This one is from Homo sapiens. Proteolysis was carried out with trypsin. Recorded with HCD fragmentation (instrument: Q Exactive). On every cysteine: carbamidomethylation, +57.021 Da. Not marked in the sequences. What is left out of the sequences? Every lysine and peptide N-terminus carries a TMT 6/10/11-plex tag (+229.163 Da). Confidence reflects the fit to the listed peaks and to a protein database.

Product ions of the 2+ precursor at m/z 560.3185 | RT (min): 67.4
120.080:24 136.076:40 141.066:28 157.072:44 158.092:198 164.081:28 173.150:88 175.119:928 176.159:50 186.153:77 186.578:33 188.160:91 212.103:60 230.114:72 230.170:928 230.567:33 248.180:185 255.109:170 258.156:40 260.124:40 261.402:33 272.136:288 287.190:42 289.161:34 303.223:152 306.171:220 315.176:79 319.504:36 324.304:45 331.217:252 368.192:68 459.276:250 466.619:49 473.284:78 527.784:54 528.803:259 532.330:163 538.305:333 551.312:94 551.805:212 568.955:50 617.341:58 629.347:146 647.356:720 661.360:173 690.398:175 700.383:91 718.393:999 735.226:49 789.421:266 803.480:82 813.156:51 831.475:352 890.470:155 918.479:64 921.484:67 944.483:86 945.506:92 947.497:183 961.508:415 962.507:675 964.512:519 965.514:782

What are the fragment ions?
718.39,b5
175.12,y1
230.17,tag ion
647.36,b4
831.48,b6
272.14,y2-NH3
789.42,y7
331.22,b1
459.28,b2
551.81,prec-NH3^2+
158.09,y1-NH3
690.40,a5
661.36,y6
532.33,a3
303.22,a1
629.35,b4-H2O
551.31,prec-H2O^2+
700.38,b5-H2O
803.48,a6
473.28,y4
230.11,internal QT
212.10,internal QT-H2O
260.12,internal TSA
289.16,y2

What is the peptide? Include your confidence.
TQTSALNR, near certain, 99%